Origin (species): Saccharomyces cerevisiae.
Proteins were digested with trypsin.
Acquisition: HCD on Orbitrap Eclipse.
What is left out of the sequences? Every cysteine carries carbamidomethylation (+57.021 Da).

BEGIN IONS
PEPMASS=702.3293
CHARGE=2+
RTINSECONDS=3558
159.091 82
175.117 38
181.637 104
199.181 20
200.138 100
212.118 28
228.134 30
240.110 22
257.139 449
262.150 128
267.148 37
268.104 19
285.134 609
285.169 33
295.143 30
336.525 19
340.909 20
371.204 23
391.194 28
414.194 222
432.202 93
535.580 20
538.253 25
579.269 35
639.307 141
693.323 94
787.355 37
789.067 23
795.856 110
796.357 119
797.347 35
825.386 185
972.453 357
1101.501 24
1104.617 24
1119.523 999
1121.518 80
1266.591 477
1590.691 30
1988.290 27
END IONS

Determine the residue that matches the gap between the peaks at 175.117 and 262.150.
Gap of 87.033 observed, consistent with residue mass 87.032 for serine (S).

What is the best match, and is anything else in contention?
HFFFWTFESR (0.99)

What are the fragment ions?
175.117 -> y1, 262.150 -> y2, 391.194 -> y3, 639.307 -> y5, 825.386 -> y6, 972.453 -> y7, 1119.523 -> y8, 1266.591 -> y9, 285.134 -> b2, 432.202 -> b3, 579.269 -> b4, 414.194 -> b3-H2O, 257.139 -> a2, 693.323 -> parent-H2O++, 267.148 -> int. FF-CO, 295.143 -> int. FF, 159.091 -> immonium W

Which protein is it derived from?
Carboxypeptidase Y (PRC1, P00729), residues 140 to 149.

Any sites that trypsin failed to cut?
The peptide contains none.

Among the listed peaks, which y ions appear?
y1, y2, y3, y5, y6, y7, y8 and y9.

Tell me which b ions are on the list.
b2, b3 and b4.